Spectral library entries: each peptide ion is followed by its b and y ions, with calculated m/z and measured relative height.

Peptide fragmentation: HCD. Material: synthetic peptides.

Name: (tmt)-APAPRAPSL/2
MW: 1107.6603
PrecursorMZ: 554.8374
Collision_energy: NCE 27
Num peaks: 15
219.1339 20 y2
301.2073 999 b1
316.1867 230 y3
361.7292 230 b5(2+)
387.2238 50 y4
397.2477 130 b6(2+)
398.2601 20 b2
404.7374 20 y8(2+)
445.7741 20 b7(2+)
469.2972 100 b3
489.2901 60 b8(2+)
640.3777 40 y6
711.4148 10 y7
722.4510 20 b5
808.4676 509 y8

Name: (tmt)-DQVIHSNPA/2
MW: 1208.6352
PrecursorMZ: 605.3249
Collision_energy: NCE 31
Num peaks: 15
187.1077 859 y2
301.1506 150 y3
345.1971 40 b1
411.7372 579 b5(2+)
455.2532 500 b6(2+)
473.2557 140 b2
512.2747 999 b7(2+)
525.2416 100 y5
560.8011 140 b8(2+)
572.3242 460 b3
638.3256 40 y6
685.4082 989 b4
822.4671 250 b5
909.4991 130 b6
1023.5421 170 b7

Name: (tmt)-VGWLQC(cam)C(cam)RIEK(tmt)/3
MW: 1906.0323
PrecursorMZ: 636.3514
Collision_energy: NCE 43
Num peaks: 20
329.2386 529 b1
376.2757 959 y1
386.2601 629 b2
387.7554 50 y4(2+)
467.7707 70 y5(2+)
505.3183 709 y2
547.7860 40 y6(2+)
572.3394 999 b3
611.8153 80 y7(2+)
618.4024 450 y3
645.3259 70 b8(2+)
668.3574 100 y8(2+)
685.4235 450 b4
761.3970 40 y9(2+)
789.9078 300 y10(2+)
813.4821 260 b5
973.5127 40 b6
1094.5648 40 y6
1222.6234 60 y7
1335.7074 30 y8

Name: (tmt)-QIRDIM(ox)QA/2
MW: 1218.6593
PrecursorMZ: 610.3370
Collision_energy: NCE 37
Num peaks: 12
218.1135 140 y2
358.2288 300 b1
365.1489 40 y3
371.7241 999 b4(2+)
428.2661 130 b5(2+)
471.3128 160 b2
501.7838 170 b6(2+)
565.8131 140 b7(2+)
742.4409 90 b4
855.5250 50 b5
862.4451 40 y7
1002.5604 100 b6

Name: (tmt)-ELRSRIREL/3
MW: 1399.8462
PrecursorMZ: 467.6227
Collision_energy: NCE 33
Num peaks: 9
314.7026 428 b3(2+)
358.2186 143 b4(2+)
359.2128 999 b1
417.2456 143 y3
436.2692 143 b5(2+)
465.2856 285 y7(2+)
472.2969 143 b2
521.8276 999 y8(2+)
530.3297 143 y4

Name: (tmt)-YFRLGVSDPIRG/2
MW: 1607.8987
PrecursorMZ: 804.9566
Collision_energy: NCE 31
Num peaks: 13
232.1404 10 y2
393.2336 10 b1
442.2773 959 y4
540.3019 10 b2
584.3217 100 b8(2+)
689.3900 20 b10(2+)
696.4031 20 b3
767.4406 70 b11(2+)
800.4261 10 y8
913.5101 30 y9
1052.6090 20 b7
1069.6113 20 y10
1167.6360 999 b8

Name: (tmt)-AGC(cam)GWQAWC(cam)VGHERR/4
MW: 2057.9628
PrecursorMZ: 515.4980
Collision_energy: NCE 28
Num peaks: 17
175.1190 80 y1
301.2073 20 b1
327.6751 30 y5(2+)
331.2201 70 y2
358.2288 30 b2
377.2094 30 y6(2+)
390.8577 10 y9(3+)
457.2247 140 y7(2+)
518.2595 160 b3
550.2643 430 y8(2+)
575.2809 669 b4
585.7829 999 y9(2+)
649.8122 699 y10(2+)
742.8519 30 y11(2+)
761.3602 130 b5
771.3625 20 y12(2+)
889.4188 10 b6

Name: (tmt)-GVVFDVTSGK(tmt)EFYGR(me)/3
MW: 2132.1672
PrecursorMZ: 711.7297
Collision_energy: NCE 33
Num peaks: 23
189.1346 100 y1
287.1917 40 b1
386.2601 140 b2
485.3285 110 b3
550.3085 40 y7(2+)
556.2878 80 y4
593.8245 50 y8(2+)
632.3969 60 b4
644.3484 80 y9(2+)
693.8826 999 y10(2+)
724.9293 60 b10(2+)
747.4238 549 b5
751.3961 60 y11(2+)
789.4506 170 b11(2+)
824.9302 110 y12(2+)
846.4922 60 b6
862.9848 90 b12(2+)
874.4645 140 y13(2+)
923.9987 50 y14(2+)
944.5165 80 b13(2+)
947.5400 30 b7
973.0272 180 b14(2+)
1186.6418 30 y8